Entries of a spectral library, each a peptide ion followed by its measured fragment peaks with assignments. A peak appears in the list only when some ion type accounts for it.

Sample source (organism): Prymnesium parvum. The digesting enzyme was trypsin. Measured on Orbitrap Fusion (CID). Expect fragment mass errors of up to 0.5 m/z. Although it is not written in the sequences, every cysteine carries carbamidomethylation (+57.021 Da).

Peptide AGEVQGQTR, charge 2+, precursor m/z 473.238
461.27: 100.0% [y4+]
589.41: 98.4% [y5+]
357.21: 45.5% [b4+]
688.42: 40.1% [y6+]
258.13: 34.9% [b3+]
464.25: 27.4% [precursor-H2O++]
485.21: 24.2% [b5+]
329.17: 21.6% [a4+]
276.17: 19.8% [y2+]
175.15: 9.0% [y1+]
409.18: 9.0% [y7++]
404.19: 7.7% [y3+]
339.18: 7.6% [b4-H2O+]
572.32: 4.9% [y5-NH3+]
771.37: 4.9% [b8+]
467.25: 3.4% [b5-H2O+]
653.28: 3.0% [b7-NH3+]
753.37: 2.5% [b8-H2O+]
542.20: 2.5% [b6+]
358.19: 2.4% [b4+ M+1]
524.28: 2.1% [b6-H2O+]
Match probability: 99%

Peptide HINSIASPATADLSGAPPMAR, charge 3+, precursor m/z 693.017
571.32: 100.0% [y5+]
572.35: 41.2% [y5+ M+1]
753.86: 31.5% [b16++]
699.39: 24.8% [y7+]
745.32: 24.3% [b16-H2O++ or b16-NH3++]
786.43: 16.3% [y8+]
642.38: 10.1% [y6+]
646.36: 9.5% [b13++]
636.44: 7.2% [b6+]
787.52: 7.0% [y8+ M+1]
629.32: 6.9% [y13++]
286.20: 5.5% [y5++]
547.24: 5.2% [b5-H2O+]
680.86: 4.5% [b14-H2O++]
721.50: 4.2% [y15++]
474.29: 4.0% [y4+]
643.24: 4.0% [y6+ M+1]
723.37: 3.9% [b7+]
709.39: 3.8% [b15-H2O++]
589.83: 3.4% [b12++]
565.35: 2.5% [b5+]
1178.57: 2.3% [b12+]
Match probability: 99%